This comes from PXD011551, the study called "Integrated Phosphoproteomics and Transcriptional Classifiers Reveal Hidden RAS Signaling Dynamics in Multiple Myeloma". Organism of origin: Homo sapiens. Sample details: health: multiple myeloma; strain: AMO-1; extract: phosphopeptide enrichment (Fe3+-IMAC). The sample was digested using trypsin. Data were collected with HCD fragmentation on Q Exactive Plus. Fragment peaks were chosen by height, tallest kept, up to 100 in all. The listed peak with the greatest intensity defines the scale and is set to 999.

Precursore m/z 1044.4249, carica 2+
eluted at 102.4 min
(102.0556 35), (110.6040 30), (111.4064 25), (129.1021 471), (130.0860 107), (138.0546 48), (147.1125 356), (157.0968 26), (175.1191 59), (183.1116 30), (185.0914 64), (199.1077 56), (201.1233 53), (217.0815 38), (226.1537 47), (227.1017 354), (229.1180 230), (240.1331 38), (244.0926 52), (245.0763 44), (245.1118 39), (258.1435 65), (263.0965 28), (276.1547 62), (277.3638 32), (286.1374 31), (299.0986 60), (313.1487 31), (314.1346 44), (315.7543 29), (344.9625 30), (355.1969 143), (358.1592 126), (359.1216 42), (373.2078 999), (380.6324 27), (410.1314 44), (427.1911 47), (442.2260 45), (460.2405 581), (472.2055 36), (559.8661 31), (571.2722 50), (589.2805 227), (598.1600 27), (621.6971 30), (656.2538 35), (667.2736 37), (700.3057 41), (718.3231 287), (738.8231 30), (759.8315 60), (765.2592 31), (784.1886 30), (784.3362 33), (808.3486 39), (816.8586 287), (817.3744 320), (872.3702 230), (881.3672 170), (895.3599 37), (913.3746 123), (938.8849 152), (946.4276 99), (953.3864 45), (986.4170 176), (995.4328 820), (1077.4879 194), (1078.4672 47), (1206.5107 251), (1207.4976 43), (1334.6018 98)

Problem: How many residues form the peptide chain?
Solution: 17 amino acid residues.

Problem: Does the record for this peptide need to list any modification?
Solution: Yes, it carries phosphorylation on S5.

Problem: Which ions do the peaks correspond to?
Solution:
y1	147.1125
y2	276.1547
y3	373.2078
y4	460.2405
y5	589.2805
y6	718.3231
y8	946.4276
y9	1077.4879
y10	1206.5107
y11	1334.6018
b2	229.1180
b3	358.1592
b4	472.2055
y1-H2O	129.1021
y1-NH3	130.0860
y2-H2O	258.1435
y3-H2O	355.1969
y4-H2O	442.2260
y5-H2O	571.2722
y6-H2O	700.3057
y13-H3PO4^2	759.8315
y14-H3PO4^2	816.8586
y15-H3PO4^2	881.3672
y16-H3PO4^2	938.8849
b6-H3PO4	656.2538
b7-H3PO4	784.3362
b8-H3PO4	913.3746
a2	201.1233
precursor-H3PO4^2	995.4328
int(SP-CO)	157.0968
int(SP)	185.0914
int(PE-CO)	199.1077
int(ES)	217.0815
int(PE)	227.1017
int(EN)	244.0926
int(DE)	245.0763
int(ESP)	314.1346
int(DEN)	359.1216
Imm-E	102.0556

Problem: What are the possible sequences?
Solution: IDENS[Phospho]DKEMEVEESPEK (0.99)

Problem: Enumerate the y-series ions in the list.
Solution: y1, y2, y3, y4, y5, y6, y8, y9, y10 and y11.